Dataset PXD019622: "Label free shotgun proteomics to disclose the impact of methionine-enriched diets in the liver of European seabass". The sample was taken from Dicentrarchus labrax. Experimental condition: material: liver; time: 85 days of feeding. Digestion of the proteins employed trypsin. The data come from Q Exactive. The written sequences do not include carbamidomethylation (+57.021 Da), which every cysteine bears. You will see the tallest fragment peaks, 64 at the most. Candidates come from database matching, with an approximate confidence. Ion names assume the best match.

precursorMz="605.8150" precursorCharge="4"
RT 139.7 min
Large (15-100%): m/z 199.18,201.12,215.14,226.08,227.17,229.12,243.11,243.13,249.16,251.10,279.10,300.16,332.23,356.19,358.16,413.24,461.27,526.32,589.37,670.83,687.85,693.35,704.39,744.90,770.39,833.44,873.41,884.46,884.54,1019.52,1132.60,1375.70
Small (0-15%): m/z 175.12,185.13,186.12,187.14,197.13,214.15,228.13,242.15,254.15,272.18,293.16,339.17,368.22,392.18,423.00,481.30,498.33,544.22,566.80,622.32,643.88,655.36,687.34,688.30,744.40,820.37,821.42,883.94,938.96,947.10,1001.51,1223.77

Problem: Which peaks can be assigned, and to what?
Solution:
y3 +GKK 332.23
y4 +E 461.27
y5 +K 589.37
y5³⁺ 197.13
y6 +D 704.39
y7 +E 833.44
y8 +W 1019.52
y9 +L 1132.60
y9²⁺ 566.80
y11²⁺ +NQ 687.85
y12²⁺ +L 744.40
b2 +LL 227.17
b4 +AD 413.24
b5 +L 526.32
b6 +E 655.36
b7 +D 770.39
y8-H2O 1001.51
y10-NH3²⁺ 622.32
y15-H2O²⁺ 938.96
a2 199.18
a5 498.33
LA internal 185.13
GK internal 186.12
DL-CO internal 201.12
QL-CO internal 214.15
LE-CO internal 215.14
LN internal 228.13
DL internal 229.12
QL internal 242.15
NQ internal 243.11
LE internal 243.13
DY-CO internal 251.10
DY internal 279.10
LAD internal 300.16
LNQ internal 356.19
DLE internal 358.16
DYL internal 392.18
y12²⁺ iso1 744.90

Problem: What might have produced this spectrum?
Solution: LLADLEDYLNQLWEDKEGKK
Confidence: almost certain, 99%

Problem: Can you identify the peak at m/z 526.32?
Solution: The m/z 526.32 peak is b5, meaning the first 5 residues (LLADL), charge 1+.

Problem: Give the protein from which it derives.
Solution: Eukaryotic translation initiation factor 3 subunit C (EIF3C, E6ZH39), residues 108 to 127.